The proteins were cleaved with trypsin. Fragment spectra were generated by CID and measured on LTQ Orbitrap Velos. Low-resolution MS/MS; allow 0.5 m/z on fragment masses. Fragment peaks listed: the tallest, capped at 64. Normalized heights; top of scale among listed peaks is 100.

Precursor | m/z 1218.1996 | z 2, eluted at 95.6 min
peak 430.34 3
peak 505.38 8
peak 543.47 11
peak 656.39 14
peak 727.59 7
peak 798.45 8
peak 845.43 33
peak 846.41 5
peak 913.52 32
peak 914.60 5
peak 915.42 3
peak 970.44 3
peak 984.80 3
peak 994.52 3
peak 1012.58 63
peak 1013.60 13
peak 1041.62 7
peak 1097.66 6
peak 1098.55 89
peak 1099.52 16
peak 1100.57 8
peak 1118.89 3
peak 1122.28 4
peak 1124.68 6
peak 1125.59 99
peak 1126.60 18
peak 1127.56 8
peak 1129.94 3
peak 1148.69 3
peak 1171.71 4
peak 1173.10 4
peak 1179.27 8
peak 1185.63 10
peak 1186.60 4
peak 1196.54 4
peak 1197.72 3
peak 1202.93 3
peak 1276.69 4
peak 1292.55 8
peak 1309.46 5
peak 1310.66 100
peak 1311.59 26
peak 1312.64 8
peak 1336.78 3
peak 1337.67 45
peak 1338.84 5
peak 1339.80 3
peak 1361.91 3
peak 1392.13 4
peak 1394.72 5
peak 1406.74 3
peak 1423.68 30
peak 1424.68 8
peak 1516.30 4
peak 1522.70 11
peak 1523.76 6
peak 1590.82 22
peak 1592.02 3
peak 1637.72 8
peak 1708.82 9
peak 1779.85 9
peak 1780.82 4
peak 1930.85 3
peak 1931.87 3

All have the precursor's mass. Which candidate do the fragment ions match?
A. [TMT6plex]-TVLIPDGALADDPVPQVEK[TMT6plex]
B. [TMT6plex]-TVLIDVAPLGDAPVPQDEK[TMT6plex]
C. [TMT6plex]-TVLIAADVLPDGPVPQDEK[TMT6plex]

Answer: C
Tally of matched b and y ions: 6 for A, 10 for B and 22 for C.

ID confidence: secure, 99%
Annotated peaks:
430.34 b2
505.38 y2
543.47 b3
656.39 b4
798.45 b6
845.43 y5
846.41 y5 isotope
913.52 b7
914.60 b7 isotope
994.52 b8-H2O
1012.58 b8
1013.60 b8 isotope
1041.62 y7
1097.66 a9
1098.55 y8
1099.52 y8 isotope
1125.59 b9
1126.60 b9 isotope
1196.54 y9-NH3
1197.72 y9-NH3 isotope
1292.55 y10-H2O
1310.66 y10
1311.59 y10 isotope
1337.67 b11
1338.84 b11 isotope
1394.72 b12
1406.74 y11-NH3
1423.68 y11
1424.68 y11 isotope
1522.70 y12
1523.76 y12 isotope
1590.82 b14
1592.02 b14 isotope
1637.72 y13
1708.82 y14
1779.85 y15
1780.82 y15 isotope